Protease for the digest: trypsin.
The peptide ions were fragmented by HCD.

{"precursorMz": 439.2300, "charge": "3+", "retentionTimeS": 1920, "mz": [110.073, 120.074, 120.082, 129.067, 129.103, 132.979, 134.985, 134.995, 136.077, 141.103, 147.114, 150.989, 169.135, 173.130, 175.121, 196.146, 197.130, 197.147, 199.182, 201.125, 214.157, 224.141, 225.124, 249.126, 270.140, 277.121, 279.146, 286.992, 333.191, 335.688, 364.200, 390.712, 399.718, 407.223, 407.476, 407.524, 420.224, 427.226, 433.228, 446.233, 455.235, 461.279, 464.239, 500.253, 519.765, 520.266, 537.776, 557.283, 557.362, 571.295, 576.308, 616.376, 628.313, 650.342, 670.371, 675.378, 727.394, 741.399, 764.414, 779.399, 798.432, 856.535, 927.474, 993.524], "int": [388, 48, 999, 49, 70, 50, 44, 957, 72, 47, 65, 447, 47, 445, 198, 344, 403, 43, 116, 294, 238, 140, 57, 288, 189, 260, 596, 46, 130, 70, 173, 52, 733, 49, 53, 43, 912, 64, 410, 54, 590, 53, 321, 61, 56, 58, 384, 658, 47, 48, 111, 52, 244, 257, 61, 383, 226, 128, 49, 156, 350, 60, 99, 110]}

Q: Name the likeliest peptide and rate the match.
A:
1) QLFEAGLHSSAR 0.90

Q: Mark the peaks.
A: 110.073 = imm. H, 120.082 = imm. F, 129.067 = internal AG, 175.121 = y1, 214.157 = a2, 224.141 = b2-H2O, 225.124 = b2-NH3, 249.126 = internal FE-CO, 270.140 = y5-H2O++, 277.121 = internal FE, 279.146 = y5++, 333.191 = y3, 335.688 = y6++, 364.200 = y7++, 390.712 = y8-H2O++, 399.718 = y8++, 420.224 = y4, 433.228 = prec-H2O+++, 455.235 = y9-H2O++, 464.239 = y9++, 500.253 = b4-H2O, 537.776 = y10++, 557.283 = y5, 571.295 = b11++, 628.313 = b6-H2O, 670.371 = y6, 727.394 = y7, 741.399 = b7-H2O, 798.432 = y8, 927.474 = y9

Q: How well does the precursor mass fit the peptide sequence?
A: Taking 439.2300 as the calculated m/z, the error equals +0.1 ppm.

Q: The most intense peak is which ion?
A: The ion imm. F gives the peak at m/z 120.082; it corresponds to the immonium ion of phenylalanine.

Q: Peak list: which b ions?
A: b11.